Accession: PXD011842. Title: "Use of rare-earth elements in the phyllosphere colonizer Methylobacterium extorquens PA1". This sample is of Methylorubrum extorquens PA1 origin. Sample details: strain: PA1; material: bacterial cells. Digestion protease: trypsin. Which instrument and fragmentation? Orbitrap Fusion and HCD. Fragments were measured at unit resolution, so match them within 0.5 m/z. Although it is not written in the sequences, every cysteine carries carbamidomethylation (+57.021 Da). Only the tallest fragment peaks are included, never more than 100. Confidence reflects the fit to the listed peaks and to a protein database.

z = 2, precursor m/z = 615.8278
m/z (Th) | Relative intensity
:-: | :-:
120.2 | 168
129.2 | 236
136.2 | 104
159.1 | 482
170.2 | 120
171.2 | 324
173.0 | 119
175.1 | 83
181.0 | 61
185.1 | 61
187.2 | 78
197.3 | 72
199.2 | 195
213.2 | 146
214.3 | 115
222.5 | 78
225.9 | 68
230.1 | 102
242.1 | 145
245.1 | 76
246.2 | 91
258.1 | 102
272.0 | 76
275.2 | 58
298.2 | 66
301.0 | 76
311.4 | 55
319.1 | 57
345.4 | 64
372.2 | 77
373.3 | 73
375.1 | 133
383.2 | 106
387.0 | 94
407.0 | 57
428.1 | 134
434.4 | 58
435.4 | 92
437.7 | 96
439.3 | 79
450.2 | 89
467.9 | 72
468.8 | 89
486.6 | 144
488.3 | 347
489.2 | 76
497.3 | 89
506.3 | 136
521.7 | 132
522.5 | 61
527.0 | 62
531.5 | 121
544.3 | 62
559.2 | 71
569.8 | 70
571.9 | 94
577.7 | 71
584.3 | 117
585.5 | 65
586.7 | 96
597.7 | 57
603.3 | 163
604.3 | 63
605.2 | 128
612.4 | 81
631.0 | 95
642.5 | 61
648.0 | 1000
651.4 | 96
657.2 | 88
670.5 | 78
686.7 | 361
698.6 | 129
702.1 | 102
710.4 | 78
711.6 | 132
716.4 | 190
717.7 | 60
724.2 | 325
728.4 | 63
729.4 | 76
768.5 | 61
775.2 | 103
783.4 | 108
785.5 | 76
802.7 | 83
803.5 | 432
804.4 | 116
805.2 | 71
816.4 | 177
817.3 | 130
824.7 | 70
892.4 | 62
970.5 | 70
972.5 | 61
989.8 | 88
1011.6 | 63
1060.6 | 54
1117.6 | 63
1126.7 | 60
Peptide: LGAWSLDLAER [99%]
Mods: none
Molecular formula: C55H87N15O17
Explained intensity: 25%
Bonds covered: 9 of 10
Precursor neutral mass: 1229.641 Da
Order not shown by the fragments: A9-E10
Ions assigned:
159.1	immonium W
803.5	y7
488.3	y4
171.2	b2
716.4	y6
603.3	y5
242.1	b3
428.1	b4
375.1	y3
804.4	y7 iso1
497.3	b5-18
175.1	y1
489.2	y4 iso1
785.5	y7-18
1117.6	y10
604.3	y5 iso1
972.5	y8-17
1060.6	y9